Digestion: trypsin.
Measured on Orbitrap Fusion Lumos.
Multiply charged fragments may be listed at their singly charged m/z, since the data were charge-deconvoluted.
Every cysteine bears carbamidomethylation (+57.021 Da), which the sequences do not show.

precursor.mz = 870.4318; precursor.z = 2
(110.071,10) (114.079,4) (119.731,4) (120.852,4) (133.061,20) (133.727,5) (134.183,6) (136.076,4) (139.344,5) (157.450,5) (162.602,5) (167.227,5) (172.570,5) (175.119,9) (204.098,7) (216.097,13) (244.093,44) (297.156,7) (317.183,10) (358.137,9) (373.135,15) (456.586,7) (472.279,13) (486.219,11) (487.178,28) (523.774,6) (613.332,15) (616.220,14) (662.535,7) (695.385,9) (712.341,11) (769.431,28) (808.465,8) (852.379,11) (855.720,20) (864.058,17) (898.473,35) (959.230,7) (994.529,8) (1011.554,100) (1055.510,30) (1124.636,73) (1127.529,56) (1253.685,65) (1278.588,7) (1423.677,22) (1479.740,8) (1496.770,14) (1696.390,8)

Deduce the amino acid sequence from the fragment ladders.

The neutral mass is 1738.849 Da for the 2+ precursor at m/z 870.4318.

We read the y series from the C-terminus, starting from water plus a proton (19.018):
y1 133.061: +114.043 = N
y2 204.098: +71.037 = A
y3 317.183: +113.085 = L/I
y ion 613.332: +296.149 = an unread stretch
y ion 769.431: +156.099 = R
y ion 898.473: +129.042 = E
y ion 1011.554: +113.081 = L/I
y ion 1124.636: +113.082 = L/I
y ion 1253.685: +129.049 = E
y ion 1496.770: +243.085 = tentatively D + Q, or E + N, or G + W, order unknown
Gap between the last y ion and the whole peptide (MH+): 243.09 = tentatively D + Q, or E + N, or G + W, order unknown

b-ion series, N-terminus onward, starting at 1.007 (a proton):
b2 244.093: +243.086 = tentatively D + Q, or E + N, or G + W, order unknown
b3 358.137: +114.044 = N
b4 487.178: +129.041 = E
b5 616.220: +129.042 = E
b ion 1127.529: +511.309 = an unread stretch
b ion 1423.677: +296.148 = an unread stretch
Interval from the last b ion to the full peptide (MH+ less H2O): 298.17 = an unread stretch

The steps fix [243.086]NEELLER[296.148]LAN, where a mass stands for residues that they leave open. Any L could be I.

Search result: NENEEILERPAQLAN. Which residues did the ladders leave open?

The gap of 243.086 is NE, calculated 243.086.
The gap of 296.148 is PAQ, calculated 296.148.
Peptide mass: 1738.849 Da (calculated).

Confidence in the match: 0.99
Ion assignments:
1011.554 y9
1124.636 y10
1253.685 y11
1127.529 b9
244.093 b2
898.473 y8
769.431 y7
487.178 b4
1423.677 b12
133.061 y1
373.135 internal ENE
613.332 y6
616.220 b5
1496.770 y13
216.097 a2
486.219 internal NEEI
712.341 b12^2
317.183 y3
358.137 b3
1479.740 y13-17
994.529 y9-17
297.156 internal PAQ
1278.588 b11-17
204.098 y2